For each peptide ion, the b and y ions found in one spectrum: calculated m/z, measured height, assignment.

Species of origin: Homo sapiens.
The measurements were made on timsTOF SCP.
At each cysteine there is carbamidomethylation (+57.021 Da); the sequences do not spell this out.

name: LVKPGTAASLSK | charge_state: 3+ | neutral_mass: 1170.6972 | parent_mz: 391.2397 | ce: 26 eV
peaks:
• 234.145:100% = y2
• 339.195:56% = y7²⁺
• 416.232:84% = y9²⁺
• 434.261:45% = y4
• 480.280:77% = y10²⁺
• 505.298:61% = y5
• 576.335:34% = y6
• 677.383:23% = y7
• 734.404:44% = y8
• 831.457:37% = y9

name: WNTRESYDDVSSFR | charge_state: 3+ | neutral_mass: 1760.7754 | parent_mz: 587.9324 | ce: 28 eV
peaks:
• 298.164:41% = y5²⁺
• 301.130:48% = b2
• 322.187:29% = y2
• 344.164:20% = b5²⁺
• 387.680:36% = b6²⁺
• 409.219:28% = y3
• 413.190:45% = y7²⁺
• 496.251:100% = y4
• 526.725:44% = b8²⁺
• 558.278:15% = b4
• 584.239:55% = b9²⁺
• 595.320:76% = y5
• 633.773:25% = b10²⁺
• 677.289:31% = b11²⁺
• 680.810:36% = y11²⁺
• 687.321:29% = b5
• 710.347:47% = y6
• 731.334:45% = y12²⁺
• 774.353:13% = b6
• 788.355:66% = y13²⁺
• 794.339:49% = b13²⁺
• 825.374:34% = y7
• 937.416:16% = b7
• 988.437:19% = y8
• 1052.443:18% = b8
• 1167.470:20% = b9
• 1266.539:24% = b10

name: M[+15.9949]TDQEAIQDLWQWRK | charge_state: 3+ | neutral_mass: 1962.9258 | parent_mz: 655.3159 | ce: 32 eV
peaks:
• 458.761:100% = y6²⁺
• 489.293:48% = y3
• 617.352:89% = y4
• 621.218:33% = b5
• 672.365:77% = y10²⁺
• 800.915:49% = y12²⁺
• 803.431:38% = y5
• 858.429:47% = y13²⁺
• 908.952:71% = y14²⁺
• 1031.542:58% = y7

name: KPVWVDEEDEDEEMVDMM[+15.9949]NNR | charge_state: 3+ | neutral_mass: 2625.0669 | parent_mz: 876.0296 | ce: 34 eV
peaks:
• 325.223:52% = b3
• 403.205:80% = y3
• 448.192:97% = y7²⁺
• 511.303:22% = b4
• 513.712:82% = y8²⁺
• 549.759:89% = b9²⁺
• 550.240:56% = y4
• 578.233:100% = y9²⁺
• 610.371:41% = b5
• 671.794:79% = b11²⁺
• 681.281:60% = y5
• 700.268:58% = y11²⁺
• 796.308:74% = y6
• 800.836:52% = b13²⁺
• 854.441:24% = b7
• 866.356:83% = b14²⁺
• 895.376:68% = y7
• 915.891:76% = b15²⁺
• 1026.417:8% = y8
• 1098.510:61% = b9
• 1112.442:18% = b18²⁺
• 1227.553:30% = b10

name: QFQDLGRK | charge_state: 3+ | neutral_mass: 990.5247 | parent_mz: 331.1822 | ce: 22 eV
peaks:
• 276.134:73% = b2
• 358.706:67% = y6²⁺
• 360.235:64% = y3
• 423.217:7% = b7²⁺
• 432.240:100% = y7²⁺
• 473.319:70% = y4
• 588.346:78% = y5

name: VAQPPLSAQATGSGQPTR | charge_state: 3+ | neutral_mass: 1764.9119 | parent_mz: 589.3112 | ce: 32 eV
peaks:
• 373.219:43% = y3
• 501.752:18% = y10²⁺
• 558.299:52% = y5
• 606.361:73% = b6
• 645.331:43% = y6
• 702.353:38% = y7
• 734.381:100% = y15²⁺
• 764.430:58% = b8
• 803.401:45% = y8
• 874.438:78% = y9
• 1073.533:64% = y11

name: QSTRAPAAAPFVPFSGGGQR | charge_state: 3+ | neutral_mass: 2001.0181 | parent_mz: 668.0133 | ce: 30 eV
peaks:
• 403.201:45% = y8²⁺
• 427.728:100% = b9²⁺
• 474.242:25% = y5
• 476.254:70% = b10²⁺
• 549.788:29% = b11²⁺
• 561.274:17% = y6
• 574.796:29% = y11²⁺
• 599.322:19% = b12²⁺
• 610.315:23% = y12²⁺
• 647.849:30% = b13²⁺
• 681.352:51% = y14²⁺
• 708.342:16% = y7
• 712.374:10% = b7
• 765.397:25% = y16²⁺
• 783.411:32% = b8
• 805.395:39% = y8
• 854.448:28% = b9
• 904.464:10% = y9
• 1051.532:18% = y10
• 1098.569:20% = b11
• 1148.585:7% = y11
• 1197.637:17% = b12

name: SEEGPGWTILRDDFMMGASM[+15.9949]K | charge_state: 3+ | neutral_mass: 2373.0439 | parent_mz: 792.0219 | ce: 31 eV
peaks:
• 346.124:82% = b3
• 403.146:100% = b4
• 509.239:78% = y5
• 640.279:30% = y6
• 652.775:88% = y11²⁺
• 728.839:93% = b13²⁺
• 743.299:58% = b7
• 765.859:98% = y13²⁺
• 771.320:70% = y7
• 816.383:57% = y14²⁺
• 844.347:67% = b8
• 909.423:74% = y15²⁺
• 918.388:66% = y8
• 957.431:60% = b9
• 986.460:76% = y17²⁺
• 1014.971:45% = y18²⁺
• 1070.515:57% = b10

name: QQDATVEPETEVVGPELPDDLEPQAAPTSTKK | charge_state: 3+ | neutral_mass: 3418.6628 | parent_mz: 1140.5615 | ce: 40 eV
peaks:
• 544.236:61% = b5
• 643.305:49% = b6
• 732.425:35% = y7
• 772.347:54% = b7
• 799.407:100% = y15²⁺
• 997.508:47% = y19²⁺
• 1028.573:57% = y10
• 1324.669:48% = y25²⁺

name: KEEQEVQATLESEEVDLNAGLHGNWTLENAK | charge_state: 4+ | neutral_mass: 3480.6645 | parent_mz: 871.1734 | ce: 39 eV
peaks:
• 515.246:55% = b4
• 585.289:60% = y10²⁺
• 644.289:27% = b5
• 762.881:100% = y14²⁺
• 861.446:75% = y7
• 942.453:86% = b8
• 1099.030:63% = y20²⁺

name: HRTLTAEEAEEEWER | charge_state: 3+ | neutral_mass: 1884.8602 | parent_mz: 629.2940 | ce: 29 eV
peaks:
• 245.624:100% = y3²⁺
• 304.162:40% = y2
• 305.177:76% = b5²⁺
• 340.696:64% = b6²⁺
• 405.217:60% = b7²⁺
• 439.188:55% = y6²⁺
• 469.738:5% = b8²⁺
• 490.241:36% = y3
• 505.257:61% = b9²⁺
• 569.778:61% = b10²⁺
• 609.347:86% = b5
• 619.283:26% = y4
• 634.299:51% = b11²⁺
• 680.384:34% = b6
• 689.792:44% = y11²⁺
• 748.326:33% = y5
• 809.426:35% = b7
• 877.369:45% = y6
• 938.469:31% = b8
• 948.406:35% = y7
• 1009.506:58% = b9
• 1077.448:35% = y8
• 1206.491:34% = y9